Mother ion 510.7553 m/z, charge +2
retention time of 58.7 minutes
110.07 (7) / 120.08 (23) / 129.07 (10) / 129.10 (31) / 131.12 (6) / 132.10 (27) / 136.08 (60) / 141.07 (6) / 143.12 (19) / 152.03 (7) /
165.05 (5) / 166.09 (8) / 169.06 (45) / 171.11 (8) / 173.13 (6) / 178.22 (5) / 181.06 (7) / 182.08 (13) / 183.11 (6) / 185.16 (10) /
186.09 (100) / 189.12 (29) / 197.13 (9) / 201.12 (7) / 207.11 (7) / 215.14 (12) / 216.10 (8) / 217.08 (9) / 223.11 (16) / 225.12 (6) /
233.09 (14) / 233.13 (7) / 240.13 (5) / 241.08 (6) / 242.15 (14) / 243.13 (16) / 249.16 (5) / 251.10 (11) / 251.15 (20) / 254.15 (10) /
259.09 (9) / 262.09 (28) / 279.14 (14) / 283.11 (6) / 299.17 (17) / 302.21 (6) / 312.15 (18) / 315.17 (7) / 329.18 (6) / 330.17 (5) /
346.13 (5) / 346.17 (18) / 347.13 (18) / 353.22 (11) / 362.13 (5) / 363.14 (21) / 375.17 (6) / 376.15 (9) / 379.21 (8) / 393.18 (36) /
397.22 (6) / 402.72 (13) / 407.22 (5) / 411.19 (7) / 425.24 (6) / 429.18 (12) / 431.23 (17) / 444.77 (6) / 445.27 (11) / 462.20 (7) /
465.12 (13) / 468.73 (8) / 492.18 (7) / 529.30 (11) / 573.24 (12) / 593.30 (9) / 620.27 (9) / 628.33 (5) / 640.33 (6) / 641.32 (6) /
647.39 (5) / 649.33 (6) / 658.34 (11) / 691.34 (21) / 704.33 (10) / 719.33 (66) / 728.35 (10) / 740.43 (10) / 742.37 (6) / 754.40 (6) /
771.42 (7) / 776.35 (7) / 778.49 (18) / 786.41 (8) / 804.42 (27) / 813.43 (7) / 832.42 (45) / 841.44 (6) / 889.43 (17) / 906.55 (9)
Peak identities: y1 at 132.10; b2-NH3 at 169.06; b2 at 186.09; y2-CH4SO at 215.14; y2 at 279.14; b3 at 299.17; internal-IES-H2O at 312.15; internal-SIN at 315.17; y3-CH4SO at 329.18; internal-IES at 330.17; y3-H2O at 375.17; y3-NH3 at 376.15; y3 at 393.18; b4-NH3 at 411.19; internal-SINM(ox) at 462.20; y5-CH4SO at 529.30; y5 at 593.30; b6 at 628.33; y6-CH4SO at 658.34; y6-H2O at 704.33; b7 at 742.37; y7-CH4SO at 771.42
Peptide call: GQIESINM(ox)I
Posterior probability: 0.99
Modifications: oxidation on M8
Elemental formula: C42H73N11O16S
Error: +0.3 ppm
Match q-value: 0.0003
From protein: SR-related and CTD-associated factor 8 (SCAF8, Q9UPN6)
Residues: 501-509
Residues whose order the peaks leave open: G1-Q2, S5-I6

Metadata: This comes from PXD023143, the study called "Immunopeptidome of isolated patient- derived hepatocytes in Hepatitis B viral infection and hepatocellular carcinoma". The sample is from Homo sapiens. Conditions of this sample: extract: HLA-I bound peptides (immunoprecipitation). Sample preparation did not include digestion with a protease. Instrument used: Orbitrap Fusion Lumos. Fragmentation used: HCD.